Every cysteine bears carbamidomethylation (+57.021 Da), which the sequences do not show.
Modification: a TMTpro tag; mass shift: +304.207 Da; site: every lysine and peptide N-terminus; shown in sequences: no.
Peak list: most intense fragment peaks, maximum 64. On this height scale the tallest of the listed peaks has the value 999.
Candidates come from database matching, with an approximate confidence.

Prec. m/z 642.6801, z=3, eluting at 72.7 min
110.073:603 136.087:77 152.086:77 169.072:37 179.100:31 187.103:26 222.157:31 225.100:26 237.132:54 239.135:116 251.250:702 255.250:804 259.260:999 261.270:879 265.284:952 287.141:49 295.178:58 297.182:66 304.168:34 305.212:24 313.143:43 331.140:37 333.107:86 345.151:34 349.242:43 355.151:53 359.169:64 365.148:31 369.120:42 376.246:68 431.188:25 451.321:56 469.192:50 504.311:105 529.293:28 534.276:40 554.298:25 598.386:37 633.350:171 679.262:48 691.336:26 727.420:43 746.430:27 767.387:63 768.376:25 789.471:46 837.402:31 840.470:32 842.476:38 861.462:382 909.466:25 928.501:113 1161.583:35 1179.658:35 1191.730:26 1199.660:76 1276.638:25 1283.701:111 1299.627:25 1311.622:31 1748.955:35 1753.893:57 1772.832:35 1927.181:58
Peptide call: AQEIDHSNEFK (0.99)
PTMs: only the fixed ones
Elemental formula: C72[13C]14H134N18[15N]4O27
Monoisotopic mass: 1925.0140 Da
Mass error: +2.3 ppm
Explained intensity: 22%
Bond coverage: 9 of 10
From protein: Isovaleryl-CoA dehydrogenase, mitochondrial (Ivd, A0A9J7G720)
Position in protein: 64-74
Taxon: Cricetulus griseus
Precursor neutral mass: 1925.018 Da
Fragment matches:
110.073 603 imm H
136.087 77 ?
152.086 77 ?
169.072 37 ?
179.100 31 ?
187.103 26 ?
222.157 31 ?
225.100 26 ?
237.132 54 ?
239.135 116 ?
251.250 702 ?
255.250 804 ?
259.260 999 ?
261.270 879 ?
265.284 952 ?
287.141 49 ?
295.178 58 ?
297.182 66 ?
304.168 34 ?
305.212 24 whole tag
313.143 43 ?
331.140 37 ?
333.107 86 ?
345.151 34 ?
349.242 43 ?
355.151 53 ?
359.169 64 ?
365.148 31 ?
369.120 42 ?
376.246 68 b1+
431.188 25 ?
451.321 56 y1+
469.192 50 ?
504.311 105 b2+
529.293 28 ?
534.276 40 b7-H2O++
554.298 25 ?
598.386 37 y2+
633.350 171 b3+
679.262 48 ?
691.336 26 ?
727.420 43 y3+
746.430 27 b4+
767.387 63 y10-NH3++
768.376 25 ?
789.471 46 ?
837.402 31 ?
840.470 32 ?
842.476 38 ?
861.462 382 b5+
909.466 25 ?
928.501 113 y5+
1161.583 35 ?
1179.658 35 ?
1191.730 26 ?
1199.660 76 ?
1276.638 25 y8-NH3+
1283.701 111 ?
1299.627 25 ?
1311.622 31 b9-NH3+
1748.955 35 ?
1753.893 57 ?
1772.832 35 ?
1927.181 58 ?

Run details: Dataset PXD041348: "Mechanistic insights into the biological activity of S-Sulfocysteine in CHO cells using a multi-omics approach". Sampled organism(s): Cricetulus griseus. Sample conditions: run type: fraction series; strain: CHO-K1 GS; material: cells; extract: tryptic peptides, high pH reversed-phase fraction; fraction: fraction 1. Proteins were subjected to digestion with trypsin. Instrument of acquisition: timsTOF Pro.